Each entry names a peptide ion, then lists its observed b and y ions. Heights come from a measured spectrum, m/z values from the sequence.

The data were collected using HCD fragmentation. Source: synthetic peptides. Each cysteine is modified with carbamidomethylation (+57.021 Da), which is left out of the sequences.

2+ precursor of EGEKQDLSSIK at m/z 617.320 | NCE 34
147.113 100 y1+
187.071 16 b2+
260.197 36 y2+
316.114 5 b3+
347.229 24 y3+
434.261 31 y4+
444.209 7 b4+
459.766 26 y8++
524.288 5 y9++
547.345 38 y5+
552.798 36 y10++
572.267 10 b5+
662.372 45 y6+
687.294 15 b6+
790.430 65 y7+
800.378 9 b7+
887.411 7 b8+
918.525 30 y8+
974.443 17 b9+
1087.527 2 b10+

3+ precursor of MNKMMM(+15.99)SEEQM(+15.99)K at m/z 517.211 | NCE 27
147.113 7 y1+
246.091 8 b2+
294.148 7 y2+
374.186 6 b3+
384.166 3 y6++
392.155 4 b6++
422.207 5 y3+
457.683 7 y7++
500.192 2 b8++
505.226 11 b4+
523.204 2 y8++
551.249 22 y4+
564.713 2 b9++
588.724 1 y9++
628.743 2 b10++
636.267 6 b5+
652.771 29 y10++
680.292 10 y5+
702.260 4 b11++
709.793 100 y11++
767.324 28 y6+
783.302 2 b6+
870.334 1 b7+
914.359 5 y7+
1045.400 5 y8+
1176.440 5 y9+

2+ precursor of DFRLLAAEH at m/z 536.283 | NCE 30
156.077 100 y1+
263.103 2 b2+
285.119 10 y2+
356.156 7 y3+
394.227 2 b7++
405.235 1 y7++
419.204 3 b3+
427.194 7 y4+
478.769 77 y8++
532.288 2 b4+
540.278 3 y5+
645.372 6 b5+
653.362 4 y6+
716.409 10 b6+
787.446 20 b7+
916.489 67 b8+

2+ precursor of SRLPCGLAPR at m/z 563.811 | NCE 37
175.119 55 y1+
244.140 27 b2+
272.172 15 y2+
336.168 6 b6++
343.209 6 y3+
357.224 10 b3+
385.703 26 y7++
442.245 8 y8++
513.314 16 y5+
520.295 7 y9++
614.308 5 b5+
671.329 14 b6+
770.398 100 y7+
784.413 19 b7+
855.451 36 b8+
883.482 44 y8+
952.503 7 b9+

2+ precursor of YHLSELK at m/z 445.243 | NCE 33
147.113 38 y1+
260.197 49 y2+
301.130 94 b2+
363.711 100 y6++
389.239 4 y3+
414.214 24 b3+
476.271 29 y4+
501.246 4 b4+
589.356 87 y5+
630.288 18 b5+
726.414 14 y6+
743.372 5 b6+

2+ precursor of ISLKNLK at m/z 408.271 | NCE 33
147.113 42 y1+
201.123 75 b2+
251.671 2 y4++
260.197 4 y2+
308.213 12 y5++
314.207 16 b3+
351.729 24 y6++
374.240 5 y3+
442.302 5 b4+
502.335 99 y4+
556.345 13 b5+
615.419 53 y5+
702.451 100 y6+

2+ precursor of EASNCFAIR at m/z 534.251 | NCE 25
175.119 50 y1+
201.087 26 b2+
288.119 5 b3+
288.203 60 y2+
333.673 7 y5++
359.240 100 y3+
390.695 19 y6++
402.162 7 b4+
434.211 48 y7++
469.729 7 y8++
506.309 92 y4+
562.193 3 b5+
666.339 73 y5+
780.382 30 y6+
867.414 73 y7+

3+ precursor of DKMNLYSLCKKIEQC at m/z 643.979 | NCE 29
179.048 100 y1+
244.129 19 b2+
307.107 6 y2+
375.170 10 b3+
483.231 3 y7++
489.213 3 b4+
539.773 3 y8++
583.289 8 y9++
602.297 14 b5+
664.820 10 y10++
677.329 8 y5+
721.363 14 y11++
765.360 6 b6+
778.384 31 y12++
805.424 7 y6+
812.415 9 b13++
843.904 62 y13++
852.392 8 b7+
876.445 16 b14++
965.476 11 b8+
1165.570 4 y9+

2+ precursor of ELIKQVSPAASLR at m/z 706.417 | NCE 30
175.119 8 y1+
243.134 46 b2+
356.218 12 b3+
375.235 2 y3+
446.272 2 y4+
484.313 6 b4+
528.812 54 y10++
585.354 19 y11++
612.372 17 b5+
614.362 33 y6+
641.896 6 y12++
701.394 75 y7+
711.440 10 b6+
798.472 4 b7+
800.462 71 y8+
928.521 100 y9+
1056.616 35 y10+
1169.700 6 y11+

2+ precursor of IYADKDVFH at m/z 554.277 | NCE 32
156.077 82 y1+
277.155 37 b2+
303.145 33 y2+
380.685 12 y6++
402.214 17 y3+
416.203 28 y7++
497.735 69 y8++
517.241 18 y4+
645.336 26 y5+
706.341 8 b6+
760.362 38 y6+
831.400 100 y7+
952.477 6 b8+
994.463 43 y8+

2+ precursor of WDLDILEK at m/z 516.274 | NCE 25
147.113 19 y1+
276.155 18 y2+
302.114 45 b2+
389.239 22 y3+
415.198 4 b3+
502.324 20 y4+
530.225 3 b4+
617.350 35 y5+
643.309 1 b5+
730.435 100 y6+
756.393 1 b6+
845.461 98 y7+
885.435 2 b7+

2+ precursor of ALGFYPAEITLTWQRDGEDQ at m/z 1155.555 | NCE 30
147.076 12 y1+
185.128 35 b2+
242.150 84 b3+
262.103 16 y2+
389.218 62 b4+
552.282 25 b5+
563.194 5 y5+
649.334 5 b6+
719.295 39 y6+
847.354 29 y7+
849.414 11 b8+
879.918 29 y15++
961.450 19 y16++
1033.433 63 y8+
1063.546 7 b10+
1134.481 79 y9+
1247.565 43 y10+
1348.613 100 y11+
1461.697 42 y12+
1590.740 22 y13+
1661.777 11 y14+
1758.829 91 y15+
1921.893 7 y16+